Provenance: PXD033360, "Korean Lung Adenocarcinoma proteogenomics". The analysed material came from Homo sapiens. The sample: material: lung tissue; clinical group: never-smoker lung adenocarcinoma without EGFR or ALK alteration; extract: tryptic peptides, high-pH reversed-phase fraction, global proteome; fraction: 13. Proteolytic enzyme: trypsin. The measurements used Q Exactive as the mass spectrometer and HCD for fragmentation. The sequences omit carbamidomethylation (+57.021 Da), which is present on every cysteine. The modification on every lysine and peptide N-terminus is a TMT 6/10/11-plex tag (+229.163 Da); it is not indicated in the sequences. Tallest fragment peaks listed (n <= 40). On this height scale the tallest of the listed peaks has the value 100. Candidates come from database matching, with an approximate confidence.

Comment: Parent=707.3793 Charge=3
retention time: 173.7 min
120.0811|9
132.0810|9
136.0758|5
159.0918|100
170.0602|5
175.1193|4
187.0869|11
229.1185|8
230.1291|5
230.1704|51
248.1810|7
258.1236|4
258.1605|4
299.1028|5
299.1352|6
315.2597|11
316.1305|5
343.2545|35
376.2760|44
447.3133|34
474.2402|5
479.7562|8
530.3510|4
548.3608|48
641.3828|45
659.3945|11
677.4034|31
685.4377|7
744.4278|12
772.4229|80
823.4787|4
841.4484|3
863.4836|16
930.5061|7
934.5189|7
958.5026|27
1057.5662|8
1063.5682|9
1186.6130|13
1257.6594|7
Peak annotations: y1+ = 376.28, y2+ = 447.31, y3+ = 548.36, y4+ = 677.40, y5+ = 863.48, y6+ = 934.52, y7+ = 1063.57, b1+ = 343.25, b4+ = 641.38, b5+ = 772.42, b6+ = 958.50, b7+ = 1057.57, b8+ = 1186.61, b9+ = 1257.66, y3-H2O+ = 530.35, y4-H2O+ = 659.39, a1+ = 315.26, a5+ = 744.43, a6+ = 930.51, internal-VE = 229.12, internal-AW-CO = 230.13, internal-AW = 258.12, internal-PSN = 299.14, internal-WE = 316.13, imm(W) = 159.09, intact tag = 230.17
Candidate peptides:
1. IPSNMWVEAWETAK | 0.99
Modifications: only the fixed ones
Theoretical neutral mass: 2119.1178 Da
Bond coverage: 11 of 13
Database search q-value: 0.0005
Taxon: Homo sapiens
Observed mass: 2119.116 Da
Order taken from the database: P2-N4